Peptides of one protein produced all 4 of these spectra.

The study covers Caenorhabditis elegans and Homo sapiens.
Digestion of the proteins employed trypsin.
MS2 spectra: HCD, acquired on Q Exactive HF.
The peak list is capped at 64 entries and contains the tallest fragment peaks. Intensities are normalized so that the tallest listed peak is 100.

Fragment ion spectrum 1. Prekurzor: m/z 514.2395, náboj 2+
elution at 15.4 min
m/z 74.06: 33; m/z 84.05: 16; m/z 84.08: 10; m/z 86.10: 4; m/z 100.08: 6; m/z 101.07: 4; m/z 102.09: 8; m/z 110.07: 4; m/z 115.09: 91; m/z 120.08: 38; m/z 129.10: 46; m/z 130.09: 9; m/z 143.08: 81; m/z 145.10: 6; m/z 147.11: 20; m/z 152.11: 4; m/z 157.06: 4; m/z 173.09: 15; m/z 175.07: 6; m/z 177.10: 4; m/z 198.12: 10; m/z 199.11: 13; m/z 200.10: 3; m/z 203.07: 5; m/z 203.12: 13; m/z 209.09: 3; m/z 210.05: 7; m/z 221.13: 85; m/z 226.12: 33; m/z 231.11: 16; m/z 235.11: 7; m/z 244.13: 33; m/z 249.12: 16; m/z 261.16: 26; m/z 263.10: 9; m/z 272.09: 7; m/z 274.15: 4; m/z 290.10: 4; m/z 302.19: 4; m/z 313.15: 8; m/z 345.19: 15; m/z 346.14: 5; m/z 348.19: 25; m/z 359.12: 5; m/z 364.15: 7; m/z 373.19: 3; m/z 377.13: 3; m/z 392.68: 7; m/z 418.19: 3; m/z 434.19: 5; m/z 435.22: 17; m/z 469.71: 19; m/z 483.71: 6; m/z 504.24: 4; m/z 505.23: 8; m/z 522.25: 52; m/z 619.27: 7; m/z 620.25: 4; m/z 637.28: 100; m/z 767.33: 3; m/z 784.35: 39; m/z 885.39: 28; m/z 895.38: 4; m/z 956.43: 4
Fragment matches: 147.11 y1 | 261.16 y2 | 348.19 y3 | 435.22 y4 | 522.25 y5 | 637.28 y6 | 784.35 y7 | 392.68 y7++ | 885.39 y8 | 956.43 y9 | 143.08 b2 | 244.13 b3 | 767.33 b8 | 129.10 y1-H2O | 130.09 y1-NH3 | 418.19 y4-NH3 | 504.24 y5-H2O | 619.27 y6-H2O | 620.25 y6-NH3 | 434.19 y8-H2O++ | 469.71 y9-H2O++ | 226.12 b3-H2O | 373.19 b4-H2O | 115.09 a2 | 505.23 p-H2O++ | 145.10 int. AT-CO | 157.06 int. SS-H2O | 173.09 int. AT | 175.07 int. SS | 203.07 int. DS | 221.13 int. TF-CO | 231.11 int. TF-H2O | 235.11 int. FD-CO | 249.12 int. TF | 263.10 int. FD | 272.09 int. DSS-H2O | 290.10 int. DSS | 346.14 int. TFD-H2O | 364.15 int. TFD | 377.13 int. DSSS | 74.06 Imm-T | 84.08 Imm-K-NH3 | 120.08 Imm-F
Proposed sequence: AATFDSSSNK [very high]

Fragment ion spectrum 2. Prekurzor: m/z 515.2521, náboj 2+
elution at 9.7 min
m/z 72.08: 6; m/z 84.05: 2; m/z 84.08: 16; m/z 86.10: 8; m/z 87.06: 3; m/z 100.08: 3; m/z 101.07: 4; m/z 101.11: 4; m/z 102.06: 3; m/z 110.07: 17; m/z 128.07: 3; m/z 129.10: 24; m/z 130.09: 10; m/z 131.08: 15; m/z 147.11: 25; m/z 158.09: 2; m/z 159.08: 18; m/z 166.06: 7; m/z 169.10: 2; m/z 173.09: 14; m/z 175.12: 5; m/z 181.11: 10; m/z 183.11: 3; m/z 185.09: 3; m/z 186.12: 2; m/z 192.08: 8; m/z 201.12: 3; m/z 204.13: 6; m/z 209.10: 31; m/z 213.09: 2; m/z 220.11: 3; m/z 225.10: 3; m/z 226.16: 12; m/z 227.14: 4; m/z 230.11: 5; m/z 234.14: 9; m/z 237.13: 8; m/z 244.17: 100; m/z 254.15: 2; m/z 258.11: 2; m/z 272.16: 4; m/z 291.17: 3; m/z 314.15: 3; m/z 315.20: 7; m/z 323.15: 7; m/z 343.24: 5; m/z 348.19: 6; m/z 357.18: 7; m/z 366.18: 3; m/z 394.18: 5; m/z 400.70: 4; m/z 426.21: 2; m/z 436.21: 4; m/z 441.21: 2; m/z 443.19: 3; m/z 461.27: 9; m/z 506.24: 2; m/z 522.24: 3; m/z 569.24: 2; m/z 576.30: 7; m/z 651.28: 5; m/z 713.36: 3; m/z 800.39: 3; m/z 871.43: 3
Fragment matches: 147.11 y1 | 204.13 y2 | 291.17 y3 | 348.19 y4 | 461.27 y5 | 576.30 y6 | 713.36 y7 | 357.18 y7++ | 800.39 y8 | 400.70 y8++ | 871.43 y9 | 436.21 y9++ | 159.08 b2 | 230.11 b3 | 569.24 b6 | 129.10 y1-H2O | 130.09 y1-NH3 | 186.12 y2-H2O | 131.08 a2 | 506.24 p-H2O++ | 366.18 int. HN[+0.9840]I | 84.08 Imm-K-NH3 | 86.10 Imm-L/I | 101.11 Imm-K | 110.07 Imm-H
Proposed sequence: SAASHN[+0.9840]IGSGK [very high]

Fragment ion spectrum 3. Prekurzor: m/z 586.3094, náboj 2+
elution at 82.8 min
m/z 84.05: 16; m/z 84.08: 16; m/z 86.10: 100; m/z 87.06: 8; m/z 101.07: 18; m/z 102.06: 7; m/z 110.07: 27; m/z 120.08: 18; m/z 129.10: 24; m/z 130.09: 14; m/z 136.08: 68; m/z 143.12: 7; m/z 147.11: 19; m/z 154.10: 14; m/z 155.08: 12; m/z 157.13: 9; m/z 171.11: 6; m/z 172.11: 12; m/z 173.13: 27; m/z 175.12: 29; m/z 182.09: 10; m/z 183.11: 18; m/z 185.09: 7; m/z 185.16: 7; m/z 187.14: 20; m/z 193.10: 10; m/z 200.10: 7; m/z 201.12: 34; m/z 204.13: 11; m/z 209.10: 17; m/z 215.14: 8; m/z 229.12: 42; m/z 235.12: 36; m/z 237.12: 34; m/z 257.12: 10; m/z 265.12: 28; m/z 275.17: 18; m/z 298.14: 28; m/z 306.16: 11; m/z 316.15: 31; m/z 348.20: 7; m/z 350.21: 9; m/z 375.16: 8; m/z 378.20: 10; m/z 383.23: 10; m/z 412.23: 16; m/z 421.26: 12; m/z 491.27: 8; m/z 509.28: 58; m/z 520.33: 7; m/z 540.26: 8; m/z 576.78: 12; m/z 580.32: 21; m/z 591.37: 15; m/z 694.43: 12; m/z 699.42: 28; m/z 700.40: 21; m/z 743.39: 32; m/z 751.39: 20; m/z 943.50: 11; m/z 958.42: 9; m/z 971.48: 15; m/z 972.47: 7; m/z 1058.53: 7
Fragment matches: 147.11 y1 | 204.13 y2 | 275.17 y3 | 412.23 y4 | 509.28 y5 | 580.32 y6 | 743.39 y7 | 943.50 y9 | 1058.53 y10 | 229.12 b2 | 316.15 b3 | 129.10 y1-H2O | 130.09 y1-NH3 | 298.14 b3-H2O | 201.12 a2 | 209.10 int. HA | 235.12 int. PH | 306.16 int. APH | 84.08 Imm-K-NH3 | 86.10 Imm-L/I | 110.07 Imm-H | 136.08 Imm-Y
Proposed sequence: LDSLYAPHAGK [very high]

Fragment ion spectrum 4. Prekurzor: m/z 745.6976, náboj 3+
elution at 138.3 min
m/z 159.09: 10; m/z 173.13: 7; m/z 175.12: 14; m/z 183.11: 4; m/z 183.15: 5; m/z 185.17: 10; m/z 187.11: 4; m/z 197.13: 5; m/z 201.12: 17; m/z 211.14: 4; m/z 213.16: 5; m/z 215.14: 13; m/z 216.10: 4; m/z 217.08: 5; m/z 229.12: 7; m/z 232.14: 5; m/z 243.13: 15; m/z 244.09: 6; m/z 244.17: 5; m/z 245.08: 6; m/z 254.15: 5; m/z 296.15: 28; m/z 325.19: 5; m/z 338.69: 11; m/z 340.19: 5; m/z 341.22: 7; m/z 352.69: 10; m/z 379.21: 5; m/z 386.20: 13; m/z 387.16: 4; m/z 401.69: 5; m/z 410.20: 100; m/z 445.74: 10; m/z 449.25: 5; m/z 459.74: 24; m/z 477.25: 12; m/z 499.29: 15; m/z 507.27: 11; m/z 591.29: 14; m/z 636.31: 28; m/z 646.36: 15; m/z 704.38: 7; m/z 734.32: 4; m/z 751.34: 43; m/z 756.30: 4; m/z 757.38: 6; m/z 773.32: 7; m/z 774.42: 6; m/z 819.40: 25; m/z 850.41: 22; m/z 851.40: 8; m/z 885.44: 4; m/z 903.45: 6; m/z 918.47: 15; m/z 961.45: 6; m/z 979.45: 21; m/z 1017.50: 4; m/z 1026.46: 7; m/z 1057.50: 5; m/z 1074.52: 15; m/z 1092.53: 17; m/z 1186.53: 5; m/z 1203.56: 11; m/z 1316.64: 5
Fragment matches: 175.12 y1 | 232.14 y2 | 379.21 y3 | 507.27 y4 | 636.31 y5 | 751.34 y6 | 850.41 y7 | 979.45 y8 | 1092.53 y9 | 773.32 b6 | 734.32 y6-NH3 | 961.45 y8-H2O | 1074.52 y9-H2O | 756.30 b6-NH3 | 1026.46 b9-H2O | 159.09 Imm-W
Proposed sequence: WNTENQLGTVIEVN[+0.9840]EQFGR [very high]

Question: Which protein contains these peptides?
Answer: Probable voltage-dependent anion-selective channel (vdac-1, Q21752, Caenorhabditis elegans).

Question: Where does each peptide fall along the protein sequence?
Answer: SAASHNIGSGK (44-54), WNTENQLGTVIEVNEQFGR (76-94), LDSLYAPHAGK (100-110), AATFDSSSNK (154-163).

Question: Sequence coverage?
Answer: The sequence coverage is 51 of 283 residues, equal to 18%.